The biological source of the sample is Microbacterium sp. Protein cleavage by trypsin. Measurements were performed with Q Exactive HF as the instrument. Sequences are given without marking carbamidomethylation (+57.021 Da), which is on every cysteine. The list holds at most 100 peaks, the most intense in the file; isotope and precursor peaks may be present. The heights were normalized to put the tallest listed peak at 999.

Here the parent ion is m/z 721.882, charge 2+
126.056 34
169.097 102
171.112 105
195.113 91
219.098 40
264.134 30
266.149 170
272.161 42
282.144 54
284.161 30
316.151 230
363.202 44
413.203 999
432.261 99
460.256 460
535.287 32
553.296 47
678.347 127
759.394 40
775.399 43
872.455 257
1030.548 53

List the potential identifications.
1. VATPTTPPPPAPPAE | secure

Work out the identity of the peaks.
169.097 int(PA), 171.112 b2+, 195.113 int(PP), 219.098 y2+, 266.149 int(PPA), 272.161 b3+, 316.151 y3+, 363.202 int(PPPA), 413.203 y4+, 460.256 int(PPPPA), 553.296 b6-H2O+, 678.347 y7+, 775.399 y8+, 872.455 y9+, 1030.548 b11+

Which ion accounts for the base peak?
The ion at m/z 413.203 is y4+, corresponding to the last 4 residues (PPAE), charge 1+.

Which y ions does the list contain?
y2, y3, y4, y7, y8 and y9.